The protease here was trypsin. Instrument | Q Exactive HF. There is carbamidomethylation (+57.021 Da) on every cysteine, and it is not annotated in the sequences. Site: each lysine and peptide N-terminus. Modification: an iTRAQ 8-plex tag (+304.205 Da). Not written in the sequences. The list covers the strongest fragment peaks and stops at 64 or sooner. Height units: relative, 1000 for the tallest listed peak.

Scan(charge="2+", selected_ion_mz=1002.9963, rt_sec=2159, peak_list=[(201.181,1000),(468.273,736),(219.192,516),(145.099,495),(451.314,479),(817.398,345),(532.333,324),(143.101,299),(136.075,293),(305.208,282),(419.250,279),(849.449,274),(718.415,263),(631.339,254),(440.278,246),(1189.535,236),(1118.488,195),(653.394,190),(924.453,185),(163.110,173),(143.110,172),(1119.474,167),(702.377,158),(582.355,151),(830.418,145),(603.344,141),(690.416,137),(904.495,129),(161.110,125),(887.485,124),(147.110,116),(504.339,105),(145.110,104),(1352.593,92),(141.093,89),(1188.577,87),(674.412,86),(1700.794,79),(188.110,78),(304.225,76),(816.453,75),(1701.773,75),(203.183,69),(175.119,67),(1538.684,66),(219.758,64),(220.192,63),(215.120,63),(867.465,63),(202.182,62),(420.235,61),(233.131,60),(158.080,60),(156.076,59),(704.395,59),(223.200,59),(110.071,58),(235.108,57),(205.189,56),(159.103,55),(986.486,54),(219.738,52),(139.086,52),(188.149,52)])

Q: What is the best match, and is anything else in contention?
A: YYADGEDAYAMK - 99%

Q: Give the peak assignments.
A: 136.075: imm(Y) | 305.208: cleaved tag | 440.278: a1 | 451.314: y1 | 468.273: b1 | 582.355: y2 | 603.344: a2 | 631.339: b2 | 653.394: y3 | 702.377: b3 | 816.453: y4 | 817.398: b4 | 887.485: y5 | 1118.488: b7 | 1188.577: y8 | 1189.535: b8 | 1352.593: b9

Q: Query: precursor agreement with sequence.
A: The calculated m/z is 1002.9953, so the error is +1.0 ppm.

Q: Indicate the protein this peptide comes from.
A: N-terminal amino-acid N(alpha)-acetyltransferase NatA (C7M84_017620, A0A3R7MKZ0), residues 137 to 148; number of other genes with the same peptide: 1.

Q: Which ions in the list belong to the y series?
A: y1, y2, y3, y4, y5 and y8.

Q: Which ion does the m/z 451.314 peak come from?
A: Identity of m/z 451.314: y1 - the last residue (K), charge 1+.